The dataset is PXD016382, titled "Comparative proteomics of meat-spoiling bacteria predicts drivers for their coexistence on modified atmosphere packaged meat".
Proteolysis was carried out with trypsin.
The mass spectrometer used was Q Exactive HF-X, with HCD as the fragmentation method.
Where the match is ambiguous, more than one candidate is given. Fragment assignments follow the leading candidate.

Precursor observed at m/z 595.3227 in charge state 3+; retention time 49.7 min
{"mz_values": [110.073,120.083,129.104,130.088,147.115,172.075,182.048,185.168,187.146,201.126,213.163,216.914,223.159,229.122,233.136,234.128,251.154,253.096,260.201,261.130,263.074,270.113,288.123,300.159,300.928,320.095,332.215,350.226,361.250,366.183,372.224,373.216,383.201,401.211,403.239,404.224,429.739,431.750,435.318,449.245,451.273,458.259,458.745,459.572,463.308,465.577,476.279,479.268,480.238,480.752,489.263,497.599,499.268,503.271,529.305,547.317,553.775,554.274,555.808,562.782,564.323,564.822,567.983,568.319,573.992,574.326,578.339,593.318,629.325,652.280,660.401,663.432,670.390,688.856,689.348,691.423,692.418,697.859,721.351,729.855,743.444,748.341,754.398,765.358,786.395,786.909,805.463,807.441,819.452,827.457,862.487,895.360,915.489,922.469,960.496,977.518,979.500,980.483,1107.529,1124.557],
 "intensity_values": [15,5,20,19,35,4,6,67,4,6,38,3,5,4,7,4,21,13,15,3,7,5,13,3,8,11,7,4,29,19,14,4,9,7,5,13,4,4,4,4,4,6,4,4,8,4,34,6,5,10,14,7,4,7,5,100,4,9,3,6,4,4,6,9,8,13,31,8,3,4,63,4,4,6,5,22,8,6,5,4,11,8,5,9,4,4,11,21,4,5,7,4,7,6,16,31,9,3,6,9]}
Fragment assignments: y1 at 147.115 | y2 at 260.201 | y3 at 361.250 | y4 at 476.279 | y5 at 547.317 | y6 at 660.401 | y7 at 807.441 | y7^2 at 404.224 | y8 at 922.469 | y9 at 979.500 | y13^2 at 729.855 | y14^2 at 786.395 | b2 at 213.163 | b4 at 463.308 | b5 at 578.339 | b6 at 691.423 | b7 at 805.463 | b7^2 at 403.239 | b8 at 862.487 | b8^2 at 431.750 | b9 at 977.518 | b9^2 at 489.263 | b10 at 1124.557 | b10^2 at 562.782 | y1-18 at 129.104 | y1-17 at 130.088 | y5-18 at 529.305 | y7-64 at 743.444 | y7-64^2 at 372.224 | y9-64 at 915.489 | y13-64^2 at 697.859 | y13-17^2 at 721.351 | y14-64^2 at 754.398 | b9-17 at 960.496 | b9-17^2 at 480.752 | b10-17 at 1107.529 | b10-18^2 at 553.775 | b10-17^2 at 554.274 | a2 at 185.168 | a4 at 435.318 | a6 at 663.432 | precursor-64^3 at 573.992 | NG internal at 172.075 | DI-28 internal at 201.126 | LH-28 internal at 223.159 | DI internal at 229.122 | M[Oxidation]L-28 internal at 233.136 | LH internal at 251.154 | HD internal at 253.096 | M[Oxidation]L internal at 261.130 | DM[Oxidation] internal at 263.074 | ADT-18 internal at 270.113 | ADT internal at 288.123 | LAD internal at 300.159 | GDM[Oxidation] internal at 320.095 | VLH internal at 350.226 | LHD internal at 366.183 | LADT internal at 401.211 | LHDI internal at 479.268 | Imm-H at 110.073 | precursor-64^3 isotope at 574.326
Proposed sequence: LVLHDINGDM[Oxidation]LADTLK
Confidence: 99%
Other possibilities: nothing close
Modifications: oxidation on M10; Precursor neutral mass: 1782.946 Da